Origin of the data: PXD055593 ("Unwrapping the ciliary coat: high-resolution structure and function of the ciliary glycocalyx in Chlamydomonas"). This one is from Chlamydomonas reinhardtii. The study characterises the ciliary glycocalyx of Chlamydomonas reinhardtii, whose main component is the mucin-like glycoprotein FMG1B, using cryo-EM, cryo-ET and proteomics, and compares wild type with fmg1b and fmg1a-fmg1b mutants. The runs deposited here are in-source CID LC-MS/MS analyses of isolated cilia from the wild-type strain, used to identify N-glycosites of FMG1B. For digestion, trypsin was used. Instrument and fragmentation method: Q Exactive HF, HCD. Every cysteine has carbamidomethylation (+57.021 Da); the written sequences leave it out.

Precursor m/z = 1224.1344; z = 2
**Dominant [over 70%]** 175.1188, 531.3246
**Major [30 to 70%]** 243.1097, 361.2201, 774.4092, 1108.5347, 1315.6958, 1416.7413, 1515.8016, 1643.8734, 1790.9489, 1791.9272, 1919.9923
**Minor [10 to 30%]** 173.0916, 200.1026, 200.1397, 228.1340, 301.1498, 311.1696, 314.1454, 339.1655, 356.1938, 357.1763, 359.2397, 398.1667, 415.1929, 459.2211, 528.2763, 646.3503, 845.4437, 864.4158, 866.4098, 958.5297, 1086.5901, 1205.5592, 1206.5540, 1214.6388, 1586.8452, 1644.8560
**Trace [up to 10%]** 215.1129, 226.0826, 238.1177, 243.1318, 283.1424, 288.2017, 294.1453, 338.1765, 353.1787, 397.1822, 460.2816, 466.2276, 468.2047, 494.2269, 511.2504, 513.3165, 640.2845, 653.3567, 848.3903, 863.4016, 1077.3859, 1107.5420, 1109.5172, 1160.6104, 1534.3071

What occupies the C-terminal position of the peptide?
R, that is, arginine.

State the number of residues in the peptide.
Peptide length = 24 residues.

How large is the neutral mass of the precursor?
2446.254 Da, calculated as (m/z − 1.00728) × 2.

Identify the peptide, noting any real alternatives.
TAQNLEFGAVTTQQLAGADATALR
Probability: 99%

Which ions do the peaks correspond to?
y1 at 175.1188 | y2 at 288.2017 | y3 at 359.2397 | y5 at 531.3246 | y6 at 646.3503 | y8 at 774.4092 | y9 at 845.4437 | y10 at 958.5297 | y11 at 1086.5901 | y12 at 1214.6388 | y13 at 1315.6958 | y14 at 1416.7413 | y15 at 1515.8016 | y16 at 1586.8452 | y17 at 1643.8734 | y18 at 1790.9489 | y19 at 1919.9923 | b2 at 173.0916 | b3 at 301.1498 | b4 at 415.1929 | b5 at 528.2763 | y5-H2O at 513.3165 | b3-H2O at 283.1424 | b4-H2O at 397.1822 | b4-NH3 at 398.1667 | b5-NH3 at 511.2504 | int. AQ at 200.1026 | int. NL-CO at 200.1397 | int. QN-CO at 215.1129 | int. NL at 228.1340 | int. QN at 243.1097 | int. LE at 243.1318 | int. AQN at 314.1454 | int. NLE-H2O at 339.1655 | int. QNL at 356.1938 | int. NLE at 357.1763 | int. TTQQ at 459.2211

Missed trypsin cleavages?
None.